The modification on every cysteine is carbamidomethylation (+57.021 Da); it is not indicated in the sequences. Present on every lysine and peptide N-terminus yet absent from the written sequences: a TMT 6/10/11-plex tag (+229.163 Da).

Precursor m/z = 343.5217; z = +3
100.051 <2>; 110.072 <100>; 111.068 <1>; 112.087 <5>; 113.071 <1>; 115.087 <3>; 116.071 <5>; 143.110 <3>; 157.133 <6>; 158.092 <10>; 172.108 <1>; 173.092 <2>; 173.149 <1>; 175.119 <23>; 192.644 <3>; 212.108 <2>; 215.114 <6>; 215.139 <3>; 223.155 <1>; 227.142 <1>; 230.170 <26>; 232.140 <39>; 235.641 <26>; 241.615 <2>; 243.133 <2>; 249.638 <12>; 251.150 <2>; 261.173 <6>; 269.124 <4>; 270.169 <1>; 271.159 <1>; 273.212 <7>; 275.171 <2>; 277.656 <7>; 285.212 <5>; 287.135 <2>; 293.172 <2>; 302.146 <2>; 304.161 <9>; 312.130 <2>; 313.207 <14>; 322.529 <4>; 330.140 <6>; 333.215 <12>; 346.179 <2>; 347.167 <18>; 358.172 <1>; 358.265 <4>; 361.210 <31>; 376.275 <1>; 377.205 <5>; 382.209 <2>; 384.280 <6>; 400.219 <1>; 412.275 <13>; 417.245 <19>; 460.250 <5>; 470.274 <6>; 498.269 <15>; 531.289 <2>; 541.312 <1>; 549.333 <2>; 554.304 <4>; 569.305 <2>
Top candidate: MHAIN(+0.98)GR
Confidence: 99%
Chemical formula: C40[13C]4H74N13[15N]O12S | Mass error: -0.3 ppm | Share of listed intensity explained: 62% | Backbone bonds with an ion: 6 of 6 | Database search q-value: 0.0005 | Species: Homo sapiens | Measured neutral mass: 1027.543 Da | Residues whose order the peaks leave open: none
Assigned peaks:
| m/z | ion |
|---|---|
| 110.072 | imm. H |
| 232.140 | y_2 |
| 361.210 | b_1 |
| 230.170 | whole tag |
| 175.119 | y_1 |
| 347.167 | y_3 |
| 498.269 | b_2 |
| 249.638 | b_2²⁺ |
| 333.215 | a_1 |
| 158.092 | y_1-NH3 |
| 330.140 | y_3-NH3 |
| 470.274 | a_2 |
| 215.114 | y_2-NH3 |
| 112.087 | imm. R-NH3 |
| 460.250 | y_4 |
| 569.305 | b_3 |
| 531.289 | y_5 |
| 541.312 | a_3 |

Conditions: The sample is from Homo sapiens. Lenticule stroma pooled, SDT lysis, FASP trypsin digestion, TMT labelling (6 channels), high-pH reversed-phase fractionation; nano-LC C18, Q Exactive positive mode, data-dependent top-10 HCD. The digest was prepared with trypsin. Run on Q Exactive, fragmented with HCD.